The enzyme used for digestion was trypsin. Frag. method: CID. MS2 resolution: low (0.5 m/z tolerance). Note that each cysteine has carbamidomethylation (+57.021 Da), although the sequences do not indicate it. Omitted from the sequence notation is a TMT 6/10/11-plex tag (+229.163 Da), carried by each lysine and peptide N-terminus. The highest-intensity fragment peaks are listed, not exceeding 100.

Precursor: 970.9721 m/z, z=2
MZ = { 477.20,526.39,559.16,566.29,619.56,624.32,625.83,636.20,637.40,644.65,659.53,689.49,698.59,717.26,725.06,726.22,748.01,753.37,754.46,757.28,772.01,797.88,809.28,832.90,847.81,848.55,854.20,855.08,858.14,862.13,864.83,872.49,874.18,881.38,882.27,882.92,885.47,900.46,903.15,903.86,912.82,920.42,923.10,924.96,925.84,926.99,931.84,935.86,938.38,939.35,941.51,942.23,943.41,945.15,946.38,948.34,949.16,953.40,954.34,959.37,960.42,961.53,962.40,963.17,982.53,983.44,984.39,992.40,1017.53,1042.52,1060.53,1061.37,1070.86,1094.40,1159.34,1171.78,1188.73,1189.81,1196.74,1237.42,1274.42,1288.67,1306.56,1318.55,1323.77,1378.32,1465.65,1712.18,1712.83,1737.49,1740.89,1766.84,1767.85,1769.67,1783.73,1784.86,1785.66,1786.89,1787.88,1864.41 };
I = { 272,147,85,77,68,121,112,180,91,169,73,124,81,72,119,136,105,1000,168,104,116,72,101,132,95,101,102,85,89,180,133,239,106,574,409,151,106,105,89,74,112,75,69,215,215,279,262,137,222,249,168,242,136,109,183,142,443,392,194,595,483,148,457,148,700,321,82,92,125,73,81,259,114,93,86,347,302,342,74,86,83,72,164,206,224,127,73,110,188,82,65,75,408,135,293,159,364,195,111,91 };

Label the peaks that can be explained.
636.20: y(5); 959.37: y(8); 1060.53: y(9); 1188.73: y(10); 659.53: y(11)++; 477.20: b(2); 624.32: b(3); 753.37: b(4); 881.38: b(5); 982.53: b(6); 1766.84: b(13); 619.56: y(5)-NH3; 941.51: y(8)-H2O; 1042.52: y(9)-H2O; 1061.37: b(7)-H2O; 1288.67: b(9)-NH3; 962.40: prec-H2O++; 637.40: y(5) isotope; 754.46: b(4) isotope; 882.27: b(5) isotope; 983.44: b(6) isotope

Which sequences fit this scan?
* SCFEQTPPENSFLR [99%]